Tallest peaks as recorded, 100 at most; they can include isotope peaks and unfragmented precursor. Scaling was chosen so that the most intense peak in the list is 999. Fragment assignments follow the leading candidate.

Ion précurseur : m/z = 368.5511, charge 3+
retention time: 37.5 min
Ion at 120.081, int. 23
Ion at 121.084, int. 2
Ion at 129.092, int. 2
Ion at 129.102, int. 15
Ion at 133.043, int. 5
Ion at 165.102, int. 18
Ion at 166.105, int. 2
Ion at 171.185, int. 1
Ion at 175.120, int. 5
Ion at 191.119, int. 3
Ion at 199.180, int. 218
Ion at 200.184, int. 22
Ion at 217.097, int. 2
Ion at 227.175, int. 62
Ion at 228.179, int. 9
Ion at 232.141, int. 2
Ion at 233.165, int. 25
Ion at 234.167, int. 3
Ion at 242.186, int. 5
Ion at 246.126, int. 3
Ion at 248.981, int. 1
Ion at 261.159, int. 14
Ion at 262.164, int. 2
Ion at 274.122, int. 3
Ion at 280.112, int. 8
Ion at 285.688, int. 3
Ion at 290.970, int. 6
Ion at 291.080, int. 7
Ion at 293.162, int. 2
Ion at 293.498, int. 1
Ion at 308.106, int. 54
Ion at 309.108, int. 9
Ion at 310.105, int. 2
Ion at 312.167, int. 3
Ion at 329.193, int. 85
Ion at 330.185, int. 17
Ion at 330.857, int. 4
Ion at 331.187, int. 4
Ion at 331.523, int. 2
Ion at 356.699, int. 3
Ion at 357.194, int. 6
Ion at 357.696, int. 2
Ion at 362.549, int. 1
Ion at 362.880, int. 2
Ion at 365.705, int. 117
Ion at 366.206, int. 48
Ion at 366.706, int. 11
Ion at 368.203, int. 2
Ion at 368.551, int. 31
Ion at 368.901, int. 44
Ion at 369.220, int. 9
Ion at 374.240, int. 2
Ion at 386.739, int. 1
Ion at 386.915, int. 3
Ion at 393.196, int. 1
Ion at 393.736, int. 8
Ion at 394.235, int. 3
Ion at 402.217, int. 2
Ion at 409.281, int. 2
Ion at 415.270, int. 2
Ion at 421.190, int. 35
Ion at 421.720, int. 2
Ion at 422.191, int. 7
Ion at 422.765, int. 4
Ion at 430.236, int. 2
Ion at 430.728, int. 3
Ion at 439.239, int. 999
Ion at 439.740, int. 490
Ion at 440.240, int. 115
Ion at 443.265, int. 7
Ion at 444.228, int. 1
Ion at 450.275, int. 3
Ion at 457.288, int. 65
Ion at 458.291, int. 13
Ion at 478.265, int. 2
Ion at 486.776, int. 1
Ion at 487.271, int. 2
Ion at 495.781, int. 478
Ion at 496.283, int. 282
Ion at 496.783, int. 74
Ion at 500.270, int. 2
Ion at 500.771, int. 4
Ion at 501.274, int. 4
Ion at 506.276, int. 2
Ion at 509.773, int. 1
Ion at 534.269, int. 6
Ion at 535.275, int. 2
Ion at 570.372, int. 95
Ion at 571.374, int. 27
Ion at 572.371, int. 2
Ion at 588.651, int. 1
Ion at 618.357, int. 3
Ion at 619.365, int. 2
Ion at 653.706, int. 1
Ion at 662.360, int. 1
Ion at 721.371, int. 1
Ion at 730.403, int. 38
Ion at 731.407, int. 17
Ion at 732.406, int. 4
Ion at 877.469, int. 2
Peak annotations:
175.120	y1 +R
232.141	y2 +G
329.193	y3 +P
165.102	y3²⁺
457.288	y4 +K
570.372	y5 +I
285.688	y5²⁺
730.403	y6 +C[Carbamidomethyl]
365.705	y6²⁺
877.469	y7 +F
439.239	y7²⁺
293.162	y7³⁺
495.781	y8²⁺ +L
330.857	y8³⁺
227.175	b2 +LL
374.240	b3 +F
534.269	b4 +C[Carbamidomethyl]
312.167	y3-NH3
357.194	y6-NH3²⁺
430.728	y7-NH3²⁺
487.271	y8-NH3²⁺
199.180	a2
506.276	a4
362.549	p-H2O³⁺
368.551	p³⁺
233.165	internal LF-CO
242.186	internal IK
246.126	internal C[Carbamidomethyl]I-CO
261.159	internal LF
274.122	internal C[Carbamidomethyl]I
280.112	internal FC[Carbamidomethyl]-CO
308.106	internal FC[Carbamidomethyl]
402.217	internal C[Carbamidomethyl]IK
421.190	internal LFC[Carbamidomethyl]
120.081	immonium F
133.043	immonium C(cam)
121.084	immonium F 13C
200.184	a2 13C
228.179	b2 13C
234.167	internal LF-CO 13C
262.164	internal LF 13C
293.498	y7³⁺ 13C
309.108	internal FC[Carbamidomethyl] 13C
331.187	y8³⁺ 13C
331.523	y8³⁺ 13C2
357.696	y6-NH3²⁺ 13C
366.206	y6²⁺ 13C
366.706	y6²⁺ 13C2
422.191	internal LFC[Carbamidomethyl] 13C
439.740	y7²⁺ 13C
440.240	y7²⁺ 13C2
458.291	y4 13C
496.283	y8²⁺ 13C
496.783	y8²⁺ 13C2
535.275	b4 13C
571.374	y5 13C
731.407	y6 13C
732.406	y6 13C2
Proposed sequence: LLFC[Carbamidomethyl]IKPGR
Confidence: very strong
Modified residues: carbamidomethylation on C4
Theoretical neutral mass: 1102.6321 Da
Share of listed intensity explained: 95%
Observed mass: 1102.631 Da

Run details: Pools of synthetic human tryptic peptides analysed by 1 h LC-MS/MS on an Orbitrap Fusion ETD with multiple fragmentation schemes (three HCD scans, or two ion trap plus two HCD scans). Sample details: run type: standard. Fragmentation method: HCD. The sample consists of synthetic peptides.